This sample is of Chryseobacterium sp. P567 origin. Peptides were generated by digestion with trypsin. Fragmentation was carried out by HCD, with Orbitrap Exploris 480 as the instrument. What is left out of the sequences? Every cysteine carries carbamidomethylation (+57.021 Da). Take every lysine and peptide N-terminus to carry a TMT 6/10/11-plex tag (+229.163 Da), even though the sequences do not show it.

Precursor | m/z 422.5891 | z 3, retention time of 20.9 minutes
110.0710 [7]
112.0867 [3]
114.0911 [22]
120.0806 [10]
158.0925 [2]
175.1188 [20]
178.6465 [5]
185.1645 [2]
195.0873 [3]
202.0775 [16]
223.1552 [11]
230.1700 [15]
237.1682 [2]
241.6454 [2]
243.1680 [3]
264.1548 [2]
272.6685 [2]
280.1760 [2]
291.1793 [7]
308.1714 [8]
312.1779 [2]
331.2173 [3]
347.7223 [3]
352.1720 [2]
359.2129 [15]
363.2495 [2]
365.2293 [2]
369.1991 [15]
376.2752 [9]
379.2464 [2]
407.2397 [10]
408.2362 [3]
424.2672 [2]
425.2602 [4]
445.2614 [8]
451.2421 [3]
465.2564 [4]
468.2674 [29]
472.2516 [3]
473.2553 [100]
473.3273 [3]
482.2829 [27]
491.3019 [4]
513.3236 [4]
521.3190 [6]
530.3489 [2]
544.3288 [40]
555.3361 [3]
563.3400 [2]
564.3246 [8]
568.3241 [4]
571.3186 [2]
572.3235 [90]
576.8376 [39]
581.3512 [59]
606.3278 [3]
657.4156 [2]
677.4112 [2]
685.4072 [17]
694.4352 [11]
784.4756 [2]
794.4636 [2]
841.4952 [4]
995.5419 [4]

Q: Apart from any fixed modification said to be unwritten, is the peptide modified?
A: No, none.

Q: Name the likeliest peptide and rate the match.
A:
- ENVIVGHRI, 99%

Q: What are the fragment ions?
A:
y3	425.2602
y4	482.2829
y4++	241.6454
y5	581.3512
y5++	291.1793
y6	694.4352
y6++	347.7223
b1	359.2129
b2	473.2553
b3	572.3235
b4	685.4072
b5	784.4756
b6	841.4952
y1-H2O	114.0911
y3-NH3	408.2362
y4-NH3	465.2564
y5-NH3	564.3246
y6-NH3	677.4112
a1	331.2173
a2	445.2614
a3	544.3288
a4	657.4156
int. GH	195.0873
int. IVGH	407.2397
imm(H)	110.0710
imm(R-NH3)	112.0867
cleaved tag	230.1700